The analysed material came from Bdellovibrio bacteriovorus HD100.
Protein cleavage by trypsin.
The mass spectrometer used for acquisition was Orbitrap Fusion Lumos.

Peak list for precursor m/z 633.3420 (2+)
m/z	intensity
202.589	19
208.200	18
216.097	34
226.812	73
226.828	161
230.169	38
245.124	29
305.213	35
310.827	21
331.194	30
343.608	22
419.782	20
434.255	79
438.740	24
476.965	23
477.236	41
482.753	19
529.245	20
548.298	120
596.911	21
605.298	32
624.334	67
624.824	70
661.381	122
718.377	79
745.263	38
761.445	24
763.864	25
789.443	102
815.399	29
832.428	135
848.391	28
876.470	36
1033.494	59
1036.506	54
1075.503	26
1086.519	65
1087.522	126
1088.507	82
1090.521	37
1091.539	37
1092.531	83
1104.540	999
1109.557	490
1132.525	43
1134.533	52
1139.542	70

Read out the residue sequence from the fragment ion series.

For the precursor at m/z 633.3420 in charge state 2+, the neutral mass is 1264.669 Da.

y ladder (C-terminus first), start = water + proton (19.018):
y? 477.236: +458.218 = unidentified residues
y? 605.298: +128.062 = Q
y? 718.377: +113.079 = L/I
y? 832.428: +114.051 = N
Step from the last y ion to MH+: 433.25 = E with the terminal +304.21

b-ion ladder, read starting at the N-terminus, from a single proton (1.007):
b1 434.255: +433.248 = E with the terminal +304.21
b2 548.298: +114.043 = N
b3 661.381: +113.083 = L/I
b4 789.443: +128.062 = Q
b5 876.470: +87.027 = S
How far from the last b ion to MH+ minus water? 371.20 = unidentified residues

These steps get as far as [+304.2071]-ENLQS[gap 371.20], leaving the gaps open. Mass does not tell L from I, so L stands for either.

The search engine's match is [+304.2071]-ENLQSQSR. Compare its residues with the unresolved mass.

QSR weighs 371.192, for the gap of 371.20.
Peptide mass: 1264.670 Da (calculated).

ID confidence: near certain
Matched peaks: y2-NH3 (245.124); cleaved tag (305.213); b1 (434.255); y4 (477.236); b2 (548.298); y5 (605.298); precursor-H2O++ (624.334); precursor-NH3++ (624.824); b3 (661.381); y6 (718.377); a4 (761.445); b4 (789.443); y7-NH3 (815.399); y7 (832.428); b5 (876.470)